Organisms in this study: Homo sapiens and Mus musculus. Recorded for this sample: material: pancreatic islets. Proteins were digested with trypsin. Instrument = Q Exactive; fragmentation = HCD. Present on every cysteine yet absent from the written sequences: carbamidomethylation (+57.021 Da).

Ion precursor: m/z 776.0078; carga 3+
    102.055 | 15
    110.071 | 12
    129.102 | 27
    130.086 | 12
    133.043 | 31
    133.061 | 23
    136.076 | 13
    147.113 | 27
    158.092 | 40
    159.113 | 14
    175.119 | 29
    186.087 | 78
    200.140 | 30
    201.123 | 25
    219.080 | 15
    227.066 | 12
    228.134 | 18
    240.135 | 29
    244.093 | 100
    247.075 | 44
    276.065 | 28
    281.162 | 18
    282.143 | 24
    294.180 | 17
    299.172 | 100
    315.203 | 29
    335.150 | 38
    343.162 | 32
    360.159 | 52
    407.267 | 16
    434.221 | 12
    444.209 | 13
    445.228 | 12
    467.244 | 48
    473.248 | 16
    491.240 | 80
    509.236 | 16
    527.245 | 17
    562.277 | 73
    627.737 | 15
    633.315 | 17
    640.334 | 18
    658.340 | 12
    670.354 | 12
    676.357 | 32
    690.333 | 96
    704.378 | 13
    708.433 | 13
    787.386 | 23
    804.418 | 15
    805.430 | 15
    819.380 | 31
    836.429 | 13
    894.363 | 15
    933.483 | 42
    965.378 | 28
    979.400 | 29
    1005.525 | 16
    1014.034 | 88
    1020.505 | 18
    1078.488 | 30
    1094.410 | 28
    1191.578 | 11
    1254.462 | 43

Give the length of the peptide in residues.
Peptide length = 21 residues.

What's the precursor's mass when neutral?
It comes to 2325.002 Da, via (m/z − 1.00728) × 3.

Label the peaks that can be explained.
y1+ +R at 175.119 | y2+ +C at 335.150 | y3+ +V at 434.221 | y4+ +G at 491.240 | y5+ +A at 562.277 | y6+ +A at 633.315 | y7+ +G at 690.333 | y8+ +E at 819.380 | y11+ +CDC at 1254.462 | y11++ at 627.737 | b2+ +DQ at 244.093 | b3+ +V at 343.162 | b4+ +T at 444.209 | b6+ +TL at 658.340 | b7+ +E at 787.386 | y1-NH3+ at 158.092 | b2-NH3+ at 227.066 | b5-H2O+ at 527.245 | b6-H2O+ at 640.334 | int(AGV) at 228.134 | int(TTLE) at 445.228 | Imm-E at 102.055 | Imm-C(cam) at 133.043

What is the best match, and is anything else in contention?
DQVTTLEVSVCDCEGAAGVCR [0.99]
Probable second peptide in the scan: NALPPVLTTVNGQSPPEHSAPAK, 3+, precursor 775.75. Ions: y1+ at 147.113 | b2+ at 186.087 | b3+ at 299.172 | y3+ at 315.203 | y8+ at 836.429 | y9+ at 933.483 | y10+ at 1020.505